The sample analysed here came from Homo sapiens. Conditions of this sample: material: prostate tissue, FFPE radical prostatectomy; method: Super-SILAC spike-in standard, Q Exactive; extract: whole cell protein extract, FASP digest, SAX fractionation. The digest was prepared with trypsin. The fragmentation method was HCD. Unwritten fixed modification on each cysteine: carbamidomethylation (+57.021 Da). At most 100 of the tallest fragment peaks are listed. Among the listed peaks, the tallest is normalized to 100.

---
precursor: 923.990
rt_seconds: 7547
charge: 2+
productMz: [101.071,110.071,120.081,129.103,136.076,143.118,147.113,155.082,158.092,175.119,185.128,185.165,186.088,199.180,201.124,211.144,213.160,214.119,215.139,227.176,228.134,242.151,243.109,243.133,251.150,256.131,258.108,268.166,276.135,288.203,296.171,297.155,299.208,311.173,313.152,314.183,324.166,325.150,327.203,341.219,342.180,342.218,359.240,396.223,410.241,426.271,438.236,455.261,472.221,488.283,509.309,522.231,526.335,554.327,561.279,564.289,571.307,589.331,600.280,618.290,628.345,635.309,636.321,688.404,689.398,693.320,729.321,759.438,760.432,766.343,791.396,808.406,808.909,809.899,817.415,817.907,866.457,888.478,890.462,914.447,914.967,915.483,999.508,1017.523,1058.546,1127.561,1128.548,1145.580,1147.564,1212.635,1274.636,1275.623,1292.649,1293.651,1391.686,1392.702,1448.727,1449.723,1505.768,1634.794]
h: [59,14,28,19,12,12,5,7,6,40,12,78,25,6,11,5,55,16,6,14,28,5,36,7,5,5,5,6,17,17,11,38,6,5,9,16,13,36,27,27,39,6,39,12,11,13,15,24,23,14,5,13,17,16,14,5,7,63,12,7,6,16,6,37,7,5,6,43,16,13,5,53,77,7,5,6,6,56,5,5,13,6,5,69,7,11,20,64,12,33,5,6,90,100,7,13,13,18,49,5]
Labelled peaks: [(175.119, "y1 +R"), (288.203, "y2 +L"), (359.240, "y3 +A"), (488.283, "y4 +E"), (589.331, "y5 +T"), (688.404, "y6 +V"), (759.438, "y7 +A"), (888.478, "y8 +E"), (1017.523, "y9 +E"), (1145.580, "y10 +Q"), (1292.649, "y11 +F"), (1448.727, "y13 +GV"), (1505.768, "y14 +G"), (817.415, "y15(2+) +Q"), (213.160, "b2 +LV"), (341.219, "b3 +Q"), (455.261, "b5 +GG"), (554.327, "b6 +V"), (158.092, "y1-NH3"), (342.218, "y3-NH3"), (999.508, "y9-H2O"), (1127.561, "y10-H2O"), (1128.548, "y10-NH3"), (564.289, "y10-H2O(2+)"), (1274.636, "y11-H2O"), (1275.623, "y11-NH3"), (808.406, "y15-H2O(2+)"), (438.236, "b5-NH3"), (185.165, "a2"), (526.335, "a6"), (914.967, "parent-NH3(2+)"), (185.128, "AL internal"), (186.088, "QG internal"), (201.124, "VT internal"), (214.119, "GGV internal"), (228.134, "VQ internal"), (243.109, "QGG internal"), (258.108, "QE internal"), (276.135, "FQ internal"), (342.180, "VQGG internal"), (101.071, "Q immonium"), (120.081, "F immonium"), (808.909, "y15-H2O(2+) isotope"), (1293.651, "y11 isotope"), (1449.723, "y13 isotope")]
Candidates: {"LVQGGVFQEEAVTEALR as its M+1 isotope": "highly likely, 90%"}
Cleavages seen: 15 of 16
From protein: 5-oxoprolinase (OPLAH, O14841)
Organism: Homo sapiens
Neutral mass: 1845.965 Da (M+1 peak)